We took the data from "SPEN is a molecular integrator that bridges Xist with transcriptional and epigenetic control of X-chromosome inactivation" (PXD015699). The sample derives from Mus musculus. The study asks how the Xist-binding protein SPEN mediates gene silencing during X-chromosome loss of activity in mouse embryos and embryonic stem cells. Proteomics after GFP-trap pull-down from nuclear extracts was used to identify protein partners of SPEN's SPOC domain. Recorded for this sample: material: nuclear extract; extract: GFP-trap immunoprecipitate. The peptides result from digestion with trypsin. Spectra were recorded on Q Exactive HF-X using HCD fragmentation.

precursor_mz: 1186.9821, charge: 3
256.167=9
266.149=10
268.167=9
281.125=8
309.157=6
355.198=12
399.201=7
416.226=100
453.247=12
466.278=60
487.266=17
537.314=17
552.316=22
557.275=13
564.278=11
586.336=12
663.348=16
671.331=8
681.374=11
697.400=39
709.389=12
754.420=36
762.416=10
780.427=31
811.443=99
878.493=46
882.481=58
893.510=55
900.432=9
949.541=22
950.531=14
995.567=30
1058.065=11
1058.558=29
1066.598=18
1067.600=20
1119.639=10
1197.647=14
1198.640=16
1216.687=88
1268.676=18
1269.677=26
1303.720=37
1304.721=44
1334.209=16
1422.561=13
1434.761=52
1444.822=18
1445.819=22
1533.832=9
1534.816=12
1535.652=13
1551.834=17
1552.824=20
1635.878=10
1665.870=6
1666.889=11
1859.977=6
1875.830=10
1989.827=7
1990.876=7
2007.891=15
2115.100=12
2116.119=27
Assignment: AIALGEGPALPAGVQVPTGPQTVMSPGLAPMLAPPPR
Reliability: good
Mods: none
Formula: C160H264N42O45S2
Monoisotopic mass: 3557.9102 Da
Mass error: +4.0 ppm
Explained intensity: 45%
Cleavages seen: 14 of 36
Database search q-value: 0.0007
Protein match: Sal-like protein 3 (Sall3, Q62255)
Location: 1091-1127
Protein's organism: Mus musculus
Order not shown by the fragments: A1-A3, L4-P8, P11-V16, P17-G19, P20-T22, G27-A29, P30-L32, P34-R37
Peak labels:
- 466.28: y4
- 537.31: y5
- 878.49: y8
- 1119.64: y11
- 1216.69: y12
- 1303.72: y13
- 1434.76: y14
- 1533.83: y15
- 1859.98: y18
- 2115.10: y21
- 1058.07: y21++
- 256.17: b3
- 709.39: b8
- 780.43: b9
- 893.51: b10
- 1444.82: b16
- 762.42: b9-H2O
- 266.15: internal-APP
- 268.17: internal-PGL
- 355.20: internal-VPTG
- 453.25: internal-PAGVQ
- 552.32: internal-PAGVQV
- 557.28: internal-PQTVM
- 1304.72: y13 isotope
- 1445.82: b16 isotope
- 2116.12: y21 isotope